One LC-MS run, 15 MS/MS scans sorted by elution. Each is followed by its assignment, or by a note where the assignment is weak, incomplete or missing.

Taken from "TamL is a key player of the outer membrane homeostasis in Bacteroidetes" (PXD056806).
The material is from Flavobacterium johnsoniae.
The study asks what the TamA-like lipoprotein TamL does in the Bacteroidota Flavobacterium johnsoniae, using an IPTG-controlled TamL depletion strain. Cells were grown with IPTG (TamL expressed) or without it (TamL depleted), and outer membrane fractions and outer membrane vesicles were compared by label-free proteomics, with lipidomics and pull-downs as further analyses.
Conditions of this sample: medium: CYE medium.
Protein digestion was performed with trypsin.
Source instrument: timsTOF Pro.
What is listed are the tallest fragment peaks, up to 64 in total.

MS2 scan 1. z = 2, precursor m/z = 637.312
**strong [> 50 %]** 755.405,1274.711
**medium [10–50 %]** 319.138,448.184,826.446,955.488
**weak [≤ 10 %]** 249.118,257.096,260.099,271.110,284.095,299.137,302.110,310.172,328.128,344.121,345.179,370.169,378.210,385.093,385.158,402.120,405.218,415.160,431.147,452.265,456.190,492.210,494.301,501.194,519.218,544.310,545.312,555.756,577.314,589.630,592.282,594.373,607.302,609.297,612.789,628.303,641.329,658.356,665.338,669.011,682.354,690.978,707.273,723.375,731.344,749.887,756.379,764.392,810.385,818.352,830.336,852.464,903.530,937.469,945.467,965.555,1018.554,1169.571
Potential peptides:
1. NGFEAPNSPNVK, strong, 90%
Theoretical neutral mass: 1272.6099 Da | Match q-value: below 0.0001
What each peak is: int(PNS) (299.137), b3-NH3 (302.110), b3 (319.138), y7^2+ (378.210), y8-NH3^2+ (405.218), b4 (448.184), b5 (519.218), y5 (544.310), int(PNSPNV) (609.297), prec-H2O^2+ (628.303), y6-NH3 (641.329), y6 (658.356), y7 (755.405), y8 (826.446), y9-H2O (937.469), y9 (955.488)

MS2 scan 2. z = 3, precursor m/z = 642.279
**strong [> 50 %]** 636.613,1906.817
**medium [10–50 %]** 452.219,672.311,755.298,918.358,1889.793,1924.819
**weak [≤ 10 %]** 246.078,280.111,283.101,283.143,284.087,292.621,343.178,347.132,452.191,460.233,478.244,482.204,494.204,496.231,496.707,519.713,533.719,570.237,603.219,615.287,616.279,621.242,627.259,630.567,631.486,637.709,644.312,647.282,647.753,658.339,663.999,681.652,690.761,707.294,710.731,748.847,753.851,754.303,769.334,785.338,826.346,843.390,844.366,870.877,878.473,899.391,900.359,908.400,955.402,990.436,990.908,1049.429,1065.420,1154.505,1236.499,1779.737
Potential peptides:
1. QGDEGREYFGNGYNYR, strong, 90%
Theoretical neutral mass: 1923.8136 Da | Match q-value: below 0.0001
What each peak is: b3-H2O (283.101), b3-NH3 (284.087), y3 (452.219), int(YFGN) (482.204), b10^2+ (570.237), y4 (615.287), b11^2+ (627.259), y5 (672.311), b7-H2O (754.303), b7-NH3 (755.298), y6-NH3 (769.334), y7-NH3 (826.346), b8-NH3 (918.358), y8 (990.436), b9-NH3 (1065.420), b11-NH3 (1236.499), y15-NH3 (1779.737), prec (1924.819)

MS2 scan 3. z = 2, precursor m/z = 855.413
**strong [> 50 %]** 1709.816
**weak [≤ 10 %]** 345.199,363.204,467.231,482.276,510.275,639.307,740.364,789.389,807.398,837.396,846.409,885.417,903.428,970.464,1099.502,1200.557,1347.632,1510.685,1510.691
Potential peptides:
1. AKYFTEYPAGSGQYK, very strong, 99%
Theoretical neutral mass: 1708.8097 Da | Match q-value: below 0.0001
What each peak is: b3-H2O (345.199), b3 (363.204), a4 (482.276), b4 (510.275), y6 (639.307), b6 (740.364), y8-H2O (789.389), y8 (807.398), prec-H2O^2+ (846.409), b7-H2O (885.417), b7 (903.428), y9 (970.464), y10 (1099.502), y11 (1200.557), y12 (1347.632), y13 (1510.685), prec (1709.816)

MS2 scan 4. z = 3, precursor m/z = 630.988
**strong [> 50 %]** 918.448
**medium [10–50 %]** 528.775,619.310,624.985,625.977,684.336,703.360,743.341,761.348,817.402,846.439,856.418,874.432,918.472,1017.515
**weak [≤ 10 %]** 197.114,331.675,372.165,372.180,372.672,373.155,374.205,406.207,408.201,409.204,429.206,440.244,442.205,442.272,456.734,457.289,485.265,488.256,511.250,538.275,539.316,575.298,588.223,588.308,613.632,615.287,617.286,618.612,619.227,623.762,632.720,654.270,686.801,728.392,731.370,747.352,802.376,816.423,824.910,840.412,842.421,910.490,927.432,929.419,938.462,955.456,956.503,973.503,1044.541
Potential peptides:
1. ELM(+15.99)KDQLVTNQDEALK, strong, 90%
Theoretical neutral mass: 1889.9404 Da | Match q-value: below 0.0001
What each peak is: y7^2+ (409.204), b7-NH3^2+ (429.206), b9-H2O^2+ (528.775), y5 (575.298), prec-H2O^3+ (624.985), y6 (703.360), b6-H2O (743.341), b6 (761.348), y7 (817.402), y14^2+ (824.910), a7 (846.439), b7-H2O (856.418), b7 (874.432), y8 (918.448), b8 (973.503), y9 (1017.515)

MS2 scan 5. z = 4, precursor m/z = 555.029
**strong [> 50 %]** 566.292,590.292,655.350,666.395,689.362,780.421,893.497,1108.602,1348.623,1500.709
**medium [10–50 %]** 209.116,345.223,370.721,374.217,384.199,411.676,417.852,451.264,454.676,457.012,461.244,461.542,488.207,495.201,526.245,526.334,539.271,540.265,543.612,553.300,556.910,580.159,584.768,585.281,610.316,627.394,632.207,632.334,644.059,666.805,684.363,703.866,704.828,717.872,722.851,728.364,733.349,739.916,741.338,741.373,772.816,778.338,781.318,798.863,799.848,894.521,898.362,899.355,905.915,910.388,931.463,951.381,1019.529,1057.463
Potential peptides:
1. GGQIKGNITYKFDDNDYLR, strong, 90%
Theoretical neutral mass: 2216.0862 Da | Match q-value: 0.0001
What each peak is: y3 (451.264), y4 (566.292), y9-NH3^2+ (584.768), b7 (655.350), y6-NH3 (778.338), y7 (910.388), y15^2+ (931.463), y8 (1057.463), y10 (1348.623)

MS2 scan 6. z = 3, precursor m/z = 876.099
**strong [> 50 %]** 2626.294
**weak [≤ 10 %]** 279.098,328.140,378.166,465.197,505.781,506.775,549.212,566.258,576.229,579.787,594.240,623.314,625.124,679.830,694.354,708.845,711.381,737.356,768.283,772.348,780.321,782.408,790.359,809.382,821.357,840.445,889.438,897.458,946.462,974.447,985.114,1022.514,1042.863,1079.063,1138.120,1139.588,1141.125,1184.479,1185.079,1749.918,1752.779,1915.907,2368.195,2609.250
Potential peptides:
1. SGNPNLKPETSYQAEIGNEFFRK, strong, 90%
Theoretical neutral mass: 2625.2823 Da | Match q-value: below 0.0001
What each peak is: y8^2+ (505.781), b6-NH3 (566.258), b7-NH3 (694.354), b13^2+ (708.845), b7 (711.381), y6 (840.445), y7 (897.458), y17^2+ (1022.514), y18^2+ (1079.063), y9 (1139.588), y16 (1915.907), y20 (2368.195), prec (2626.294)

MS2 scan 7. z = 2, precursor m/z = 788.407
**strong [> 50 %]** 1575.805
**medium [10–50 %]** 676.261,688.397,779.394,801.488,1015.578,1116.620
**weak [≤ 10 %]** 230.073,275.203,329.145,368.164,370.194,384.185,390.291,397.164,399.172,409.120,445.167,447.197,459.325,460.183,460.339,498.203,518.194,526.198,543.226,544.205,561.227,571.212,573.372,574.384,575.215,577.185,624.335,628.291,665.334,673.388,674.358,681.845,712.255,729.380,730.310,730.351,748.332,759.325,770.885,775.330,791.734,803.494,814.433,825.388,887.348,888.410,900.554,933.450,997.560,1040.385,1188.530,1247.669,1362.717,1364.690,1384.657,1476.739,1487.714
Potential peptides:
1. VNDMTDVIDNALKK, very strong, 99%
Theoretical neutral mass: 1574.7974 Da | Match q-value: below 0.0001
What each peak is: y2 (275.203), b3 (329.145), y4 (459.325), b4 (460.183), b5-H2O (543.226), b5-NH3 (544.205), b5 (561.227), y5 (573.372), y11^2+ (624.335), b6 (676.261), y12^2+ (681.845), y6 (688.397), y13-NH3^2+ (730.351), b7 (775.330), prec-H2O^2+ (779.394), y7 (801.488), b8 (888.410), y8 (900.554), y9-H2O (997.560), y9 (1015.578), y10 (1116.620), b11 (1188.530), y11 (1247.669), y12 (1362.717), y13 (1476.739), prec (1575.805)

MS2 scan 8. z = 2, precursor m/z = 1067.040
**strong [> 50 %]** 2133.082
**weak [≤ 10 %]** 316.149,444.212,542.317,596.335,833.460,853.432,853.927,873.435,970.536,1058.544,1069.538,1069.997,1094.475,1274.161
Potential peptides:
1. SDIILSGADYQHTETLLEK, weak, 60%
What each peak is: b3 (316.149), b5 (542.317), y7 (833.460), y8 (970.536), prec-NH3^2+ (1058.544), prec (2133.082)

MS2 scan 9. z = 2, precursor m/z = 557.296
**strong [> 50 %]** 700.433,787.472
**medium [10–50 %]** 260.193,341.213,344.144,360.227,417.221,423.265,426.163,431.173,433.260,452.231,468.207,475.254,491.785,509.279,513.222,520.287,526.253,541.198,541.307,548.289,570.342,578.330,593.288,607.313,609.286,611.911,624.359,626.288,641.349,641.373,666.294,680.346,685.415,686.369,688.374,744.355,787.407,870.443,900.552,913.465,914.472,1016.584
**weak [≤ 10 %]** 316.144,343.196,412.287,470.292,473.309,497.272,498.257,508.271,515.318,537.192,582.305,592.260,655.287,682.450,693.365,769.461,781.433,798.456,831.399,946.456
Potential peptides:
1. TVDDIFYIK, strong, 90%
Theoretical neutral mass: 1112.5754 Da | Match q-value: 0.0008
What each peak is: y2 (260.193), y3 (423.265), b4 (431.173), y8-NH3^2+ (498.257), b5-H2O (526.253), prec-H2O^2+ (548.289), y7 (913.465), y7 isotope (914.472)

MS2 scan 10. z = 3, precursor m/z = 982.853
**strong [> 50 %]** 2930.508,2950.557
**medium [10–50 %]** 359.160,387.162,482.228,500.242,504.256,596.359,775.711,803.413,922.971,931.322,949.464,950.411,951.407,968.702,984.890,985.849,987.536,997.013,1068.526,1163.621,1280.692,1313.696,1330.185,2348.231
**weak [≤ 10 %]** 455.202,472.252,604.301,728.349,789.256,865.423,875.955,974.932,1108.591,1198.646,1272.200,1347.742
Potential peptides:
1. NSGQLVELIKDNNAHLNIQLQTVDNR, strong, 90%
Theoretical neutral mass: 2945.5319 Da | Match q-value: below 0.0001
What each peak is: b4 (387.162), a5 (472.252), b5-H2O (482.228), b5 (500.242), y5 (604.301), b7 (728.349), b18^2+ (987.536), y17^2+ (997.013), b21-NH3^2+ (1163.621), b23^2+ (1272.200), y22^2+ (1280.692), y11 (1313.696), y20 (2348.231)

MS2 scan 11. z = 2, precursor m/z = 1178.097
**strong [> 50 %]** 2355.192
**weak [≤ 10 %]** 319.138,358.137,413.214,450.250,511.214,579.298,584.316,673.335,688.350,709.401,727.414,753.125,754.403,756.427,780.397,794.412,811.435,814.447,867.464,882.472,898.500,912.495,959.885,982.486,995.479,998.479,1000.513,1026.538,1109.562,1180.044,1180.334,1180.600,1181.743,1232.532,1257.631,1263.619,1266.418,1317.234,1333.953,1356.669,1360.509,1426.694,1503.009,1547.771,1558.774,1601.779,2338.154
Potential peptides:
1. ILDNQAVGTSTFLDTTVEFQR, strong, 90%
Theoretical neutral mass: 2354.1754 Da | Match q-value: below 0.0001
What each peak is: y3 (450.250), y4 (579.298), b7 (754.403), b8-NH3 (794.412), b8 (811.435), b9 (912.495), b10-NH3 (982.486), y8 (995.479), y18-H2O^2+ (998.479), y11 (1356.669), y12-NH3 (1426.694), b15-H2O (1558.774), y14 (1601.779), prec (2355.192)

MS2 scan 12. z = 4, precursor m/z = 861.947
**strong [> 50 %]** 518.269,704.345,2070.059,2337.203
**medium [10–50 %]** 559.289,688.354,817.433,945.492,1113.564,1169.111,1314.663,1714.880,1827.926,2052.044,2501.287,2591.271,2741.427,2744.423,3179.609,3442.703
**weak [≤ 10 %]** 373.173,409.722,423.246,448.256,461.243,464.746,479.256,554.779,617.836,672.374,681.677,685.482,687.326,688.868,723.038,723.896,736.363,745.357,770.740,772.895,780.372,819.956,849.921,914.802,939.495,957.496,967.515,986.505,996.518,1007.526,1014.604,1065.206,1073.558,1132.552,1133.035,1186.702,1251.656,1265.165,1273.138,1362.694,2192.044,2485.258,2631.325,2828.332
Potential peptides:
1. ELMKDQLVTNQDEALKNVPGLYQLWGATNR, strong, 90%
Theoretical neutral mass: 3443.7507 Da | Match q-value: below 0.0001
What each peak is: y4 (461.243), b8^2+ (479.256), y5 (518.269), y9^2+ (554.779), int(PGLYQ) (559.289), int(PGLYQL) (672.374), y6-NH3 (687.326), y12^2+ (688.354), y6 (704.345), b19^3+ (723.038), b6 (745.357), y7 (817.433), b8-H2O (939.495), y8 (945.492), b8 (957.496), b21^2+ (1169.111), b23^2+ (1314.663), b24-NH3^2+ (1362.694), b18-H2O (2052.044), b18 (2070.059), b21 (2337.203), b24 (2741.427)

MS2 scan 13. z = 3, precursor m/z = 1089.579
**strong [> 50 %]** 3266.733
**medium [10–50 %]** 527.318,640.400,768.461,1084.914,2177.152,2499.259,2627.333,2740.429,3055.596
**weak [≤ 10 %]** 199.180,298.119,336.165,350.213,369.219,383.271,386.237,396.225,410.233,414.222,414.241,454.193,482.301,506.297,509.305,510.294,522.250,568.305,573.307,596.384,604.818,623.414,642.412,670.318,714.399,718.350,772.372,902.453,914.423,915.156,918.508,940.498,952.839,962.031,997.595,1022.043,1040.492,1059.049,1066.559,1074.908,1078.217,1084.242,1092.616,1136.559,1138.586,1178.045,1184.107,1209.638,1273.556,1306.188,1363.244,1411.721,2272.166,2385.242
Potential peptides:
1. VINSLLQNIDSFSSSNILIAATNHPELLDK, strong, 90%
Theoretical neutral mass: 3265.7194 Da | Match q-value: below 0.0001
What each peak is: a4 (386.237), b4-H2O (396.225), b4 (414.241), b5-H2O (509.305), b5-NH3 (510.294), b5 (527.318), y11^2+ (604.818), b6 (640.400), y6 (714.399), b7 (768.461), y17^2+ (918.508), y18^2+ (962.031), y9 (1066.559), b10-H2O (1092.616), y21^2+ (1136.559), y22-H2O^2+ (1184.107), y21 (2272.166), y22 (2385.242), y23 (2499.259), y24 (2627.333), y25 (2740.429), prec (3266.733)

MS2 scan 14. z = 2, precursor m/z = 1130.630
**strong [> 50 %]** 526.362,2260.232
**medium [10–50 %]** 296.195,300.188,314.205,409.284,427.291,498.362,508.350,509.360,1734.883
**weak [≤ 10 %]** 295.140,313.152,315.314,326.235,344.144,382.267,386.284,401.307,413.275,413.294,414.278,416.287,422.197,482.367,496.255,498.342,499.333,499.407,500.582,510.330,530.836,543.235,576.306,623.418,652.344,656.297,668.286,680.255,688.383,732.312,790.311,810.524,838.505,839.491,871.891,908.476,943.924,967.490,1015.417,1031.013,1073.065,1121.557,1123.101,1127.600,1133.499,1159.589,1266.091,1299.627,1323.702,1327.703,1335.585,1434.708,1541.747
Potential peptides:
1. IISLVPSQTELLYDLGLEEK, strong, 90%
Theoretical neutral mass: 2259.2250 Da | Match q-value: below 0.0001
What each peak is: int(PSQ-H2O) (295.140), b3-H2O (296.195), int(PSQ) (313.152), b3 (314.205), b4-H2O (409.284), int(ISLV) (413.275), b4 (427.291), a5 (498.362), b5-H2O (508.350), b5 (526.362), b6 (623.418), y11-H2O^2+ (652.344), y6 (688.383), b8 (838.505), y16-H2O^2+ (908.476), y15 (1734.883), prec (2260.232)

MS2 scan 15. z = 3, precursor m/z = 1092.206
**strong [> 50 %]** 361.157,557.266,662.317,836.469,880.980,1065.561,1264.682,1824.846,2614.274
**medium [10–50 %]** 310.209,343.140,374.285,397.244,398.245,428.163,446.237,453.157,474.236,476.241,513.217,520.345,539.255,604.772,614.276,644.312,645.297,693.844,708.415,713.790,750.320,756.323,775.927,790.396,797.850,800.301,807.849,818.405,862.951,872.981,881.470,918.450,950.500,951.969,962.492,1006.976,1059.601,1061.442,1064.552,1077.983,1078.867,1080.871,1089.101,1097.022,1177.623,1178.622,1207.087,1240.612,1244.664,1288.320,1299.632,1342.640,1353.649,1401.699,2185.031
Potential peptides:
1. GTMALTSPSC(+57.02)TSFSSPIVWSINNQGMFILK, strong, 90%
Theoretical neutral mass: 3273.5872 Da | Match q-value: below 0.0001
What each peak is: b4-H2O (343.140), b4 (361.157), int(SPIV) (397.244), b5 (474.236), y4 (520.345), b6-H2O (557.266), b7-H2O (644.312), b7 (662.317), y6 (708.415), y7 (836.469), y8 (950.500), y9 (1064.552), y10 (1177.623), y11 (1264.682), b18 (1824.846)